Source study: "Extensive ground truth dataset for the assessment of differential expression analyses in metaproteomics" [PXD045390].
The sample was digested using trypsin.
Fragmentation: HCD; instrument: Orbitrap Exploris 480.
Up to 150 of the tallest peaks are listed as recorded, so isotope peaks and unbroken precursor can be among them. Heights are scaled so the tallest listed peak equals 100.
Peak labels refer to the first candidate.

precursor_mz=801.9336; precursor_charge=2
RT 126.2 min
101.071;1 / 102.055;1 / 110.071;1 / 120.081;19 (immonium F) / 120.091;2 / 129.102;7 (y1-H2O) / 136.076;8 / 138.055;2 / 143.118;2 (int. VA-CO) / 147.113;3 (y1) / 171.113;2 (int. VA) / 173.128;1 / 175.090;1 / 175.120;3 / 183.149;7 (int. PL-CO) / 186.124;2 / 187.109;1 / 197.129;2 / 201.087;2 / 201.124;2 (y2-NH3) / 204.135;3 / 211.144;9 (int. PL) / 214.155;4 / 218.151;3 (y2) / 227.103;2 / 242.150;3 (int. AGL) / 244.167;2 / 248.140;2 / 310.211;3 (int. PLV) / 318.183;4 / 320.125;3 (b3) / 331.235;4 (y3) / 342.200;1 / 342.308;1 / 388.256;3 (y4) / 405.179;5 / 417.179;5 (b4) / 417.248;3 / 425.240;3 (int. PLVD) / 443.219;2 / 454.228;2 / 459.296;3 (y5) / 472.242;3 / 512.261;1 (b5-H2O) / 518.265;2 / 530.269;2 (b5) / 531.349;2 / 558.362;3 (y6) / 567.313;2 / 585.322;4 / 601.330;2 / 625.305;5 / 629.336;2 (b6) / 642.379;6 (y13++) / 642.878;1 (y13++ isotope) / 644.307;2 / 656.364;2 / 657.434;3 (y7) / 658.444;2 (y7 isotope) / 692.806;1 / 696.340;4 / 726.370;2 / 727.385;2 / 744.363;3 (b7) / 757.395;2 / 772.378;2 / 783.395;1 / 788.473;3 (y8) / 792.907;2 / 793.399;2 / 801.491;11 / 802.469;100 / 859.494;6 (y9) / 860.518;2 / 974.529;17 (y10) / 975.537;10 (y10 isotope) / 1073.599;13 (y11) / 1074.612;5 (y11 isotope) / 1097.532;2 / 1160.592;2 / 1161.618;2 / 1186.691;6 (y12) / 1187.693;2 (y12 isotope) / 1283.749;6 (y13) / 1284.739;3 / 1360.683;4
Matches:
1. GDFPLVDAMVVAGLAK 99%
Theoretical neutral mass: 1601.8487 Da; Intensity explained: 43%; Order taken from the database: G1-F3